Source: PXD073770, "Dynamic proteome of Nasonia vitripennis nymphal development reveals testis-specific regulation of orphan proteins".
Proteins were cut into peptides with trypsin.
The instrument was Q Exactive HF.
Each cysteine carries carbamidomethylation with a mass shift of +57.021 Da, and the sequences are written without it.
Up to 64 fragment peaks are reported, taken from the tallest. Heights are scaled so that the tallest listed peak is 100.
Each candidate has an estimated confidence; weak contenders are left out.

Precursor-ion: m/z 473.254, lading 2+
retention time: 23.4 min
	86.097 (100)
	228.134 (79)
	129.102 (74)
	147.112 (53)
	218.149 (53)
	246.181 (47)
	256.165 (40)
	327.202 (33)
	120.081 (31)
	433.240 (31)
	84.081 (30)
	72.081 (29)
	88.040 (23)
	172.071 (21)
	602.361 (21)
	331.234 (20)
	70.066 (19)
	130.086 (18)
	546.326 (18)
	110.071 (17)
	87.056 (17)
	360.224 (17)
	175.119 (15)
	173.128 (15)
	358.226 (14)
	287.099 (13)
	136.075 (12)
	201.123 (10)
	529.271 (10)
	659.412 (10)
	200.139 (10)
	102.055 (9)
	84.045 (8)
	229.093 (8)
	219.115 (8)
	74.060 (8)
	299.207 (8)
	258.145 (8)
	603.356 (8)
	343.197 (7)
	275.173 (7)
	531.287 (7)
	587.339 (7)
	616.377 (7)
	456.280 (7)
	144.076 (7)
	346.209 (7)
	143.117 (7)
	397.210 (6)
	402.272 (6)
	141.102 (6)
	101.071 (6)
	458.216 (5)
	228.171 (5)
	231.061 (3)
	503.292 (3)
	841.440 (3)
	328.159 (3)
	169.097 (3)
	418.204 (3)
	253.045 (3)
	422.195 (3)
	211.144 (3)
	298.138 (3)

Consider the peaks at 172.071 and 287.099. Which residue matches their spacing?
Difference 115.028, in line with aspartate (D) (residue mass 115.027).

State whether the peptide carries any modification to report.
The answer is no.

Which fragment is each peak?
y1: 147.112
y2: 275.173
y3: 346.209
y4: 433.240
y5: 546.326
y6: 659.412
b2: 172.071
b3: 287.099
y1-H2O: 129.102
y1-NH3: 130.086
y2-NH3: 258.145
a1: 87.056
a2: 144.076
Q-NH3 immonium: 84.045
K-NH3 immonium: 84.081
L/I immonium: 86.097
D immonium: 88.040
Q immonium: 101.071

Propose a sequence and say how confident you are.
NGDLISAQK
Confidence in the match: 0.99

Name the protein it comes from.
Cysteine proteinase CG12163 (100123649, A0A7M7G8P9), residues 63 to 71.

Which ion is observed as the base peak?
At m/z 86.097: L/I immonium, corresponding to the immonium ion of leucine or isoleucine.